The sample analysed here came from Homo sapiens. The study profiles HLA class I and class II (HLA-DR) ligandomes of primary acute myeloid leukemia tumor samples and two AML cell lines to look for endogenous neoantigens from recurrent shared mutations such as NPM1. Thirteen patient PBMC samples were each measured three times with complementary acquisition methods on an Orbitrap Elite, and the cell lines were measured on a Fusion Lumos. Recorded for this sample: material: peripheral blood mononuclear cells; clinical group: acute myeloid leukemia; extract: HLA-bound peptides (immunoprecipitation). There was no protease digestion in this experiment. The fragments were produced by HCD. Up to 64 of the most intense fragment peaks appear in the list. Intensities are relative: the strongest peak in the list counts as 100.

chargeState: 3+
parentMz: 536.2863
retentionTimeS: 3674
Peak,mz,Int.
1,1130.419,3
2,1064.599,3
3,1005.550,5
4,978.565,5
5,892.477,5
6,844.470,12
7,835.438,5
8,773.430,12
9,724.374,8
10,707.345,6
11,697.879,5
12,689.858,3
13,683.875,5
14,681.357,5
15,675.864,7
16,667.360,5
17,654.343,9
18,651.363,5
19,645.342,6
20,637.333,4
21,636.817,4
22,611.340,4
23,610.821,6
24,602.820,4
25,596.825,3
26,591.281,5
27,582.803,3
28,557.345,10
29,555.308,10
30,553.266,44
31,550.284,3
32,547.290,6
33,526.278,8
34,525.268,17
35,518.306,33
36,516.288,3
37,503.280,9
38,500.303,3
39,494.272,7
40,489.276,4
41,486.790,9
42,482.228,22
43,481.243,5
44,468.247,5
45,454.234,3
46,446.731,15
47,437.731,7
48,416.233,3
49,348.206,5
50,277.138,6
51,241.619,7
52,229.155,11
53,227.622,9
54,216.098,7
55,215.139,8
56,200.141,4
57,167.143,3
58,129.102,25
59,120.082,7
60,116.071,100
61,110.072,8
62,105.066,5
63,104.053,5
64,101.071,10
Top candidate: GRMHAPGKGLSQSALP (firm, 99%)
PTMs: none; Intensity explained: 50%; Bonds covered: 10 of 15; Protein's organism: Homo sapiens; Neutral mass: 1605.837 Da; Order not shown by the fragments: G1-H4, P6-G7, S11-Q12
Peak identities:
y1	116.071
b5	553.266
b4	482.228
b9²⁺	446.731
y2	229.155
immonium Q	101.071
b13²⁺	654.343
b10²⁺	503.280
immonium H	110.072
b4²⁺	241.619
int. SQ	216.098
b9-H2O²⁺	437.731
b10-H2O²⁺	494.272
b12²⁺	610.821
b7	707.345
b13-H2O²⁺	645.342
b5²⁺	277.138
immonium M	104.053
b10	1005.550
b8	835.438
b14²⁺	689.858
a4	454.234